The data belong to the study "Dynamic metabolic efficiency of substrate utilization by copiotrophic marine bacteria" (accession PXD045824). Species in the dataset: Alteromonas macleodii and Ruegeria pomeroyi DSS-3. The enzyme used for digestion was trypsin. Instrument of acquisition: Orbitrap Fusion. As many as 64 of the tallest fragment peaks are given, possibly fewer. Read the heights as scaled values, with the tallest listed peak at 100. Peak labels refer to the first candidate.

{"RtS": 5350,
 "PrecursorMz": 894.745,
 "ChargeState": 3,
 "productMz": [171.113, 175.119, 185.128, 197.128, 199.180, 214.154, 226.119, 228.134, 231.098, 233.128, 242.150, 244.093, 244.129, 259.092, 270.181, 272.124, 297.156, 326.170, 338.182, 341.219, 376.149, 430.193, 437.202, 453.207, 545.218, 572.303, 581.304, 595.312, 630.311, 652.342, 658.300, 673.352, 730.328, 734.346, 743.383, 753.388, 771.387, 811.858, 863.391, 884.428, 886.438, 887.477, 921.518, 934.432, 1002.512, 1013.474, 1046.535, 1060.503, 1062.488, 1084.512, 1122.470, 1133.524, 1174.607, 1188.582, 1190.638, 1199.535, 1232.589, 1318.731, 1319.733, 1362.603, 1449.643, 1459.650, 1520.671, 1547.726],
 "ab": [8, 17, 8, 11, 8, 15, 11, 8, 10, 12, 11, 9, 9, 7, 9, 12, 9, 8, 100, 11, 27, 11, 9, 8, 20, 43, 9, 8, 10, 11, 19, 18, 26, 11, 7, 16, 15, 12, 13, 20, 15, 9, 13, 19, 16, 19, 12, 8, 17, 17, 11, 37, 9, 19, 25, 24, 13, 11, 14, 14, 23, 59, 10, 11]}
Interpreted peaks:
mz,ion
175.119,y1 +R
338.182,y2 +Y
453.207,y3 +D
581.304,y4 +K
652.342,y5 +A
753.388,y6 +T
884.428,y7 +M
1013.474,y8 +E
1084.512,y9 +A
1199.535,y10 +D
1362.603,y11 +Y
1459.650,y12 +P
730.328,y12++
811.858,y13++ +Y
430.193,b4
545.218,b5 +D
658.300,b6 +I
771.387,b7 +L
297.156,b3-H2O
630.311,a6
244.129,int(DK)
376.149,int(PYD)
Proposed peptide: ADKDDILSTTYPYDAEMTAKDYR (confidence 99%)
Modifications: none | Calculated mass: 2681.2167 Da | Matched intensity: 46% | Cleavages seen: 17 of 22 | Organism: Ruegeria pomeroyi | Neutral mass: 2681.213 Da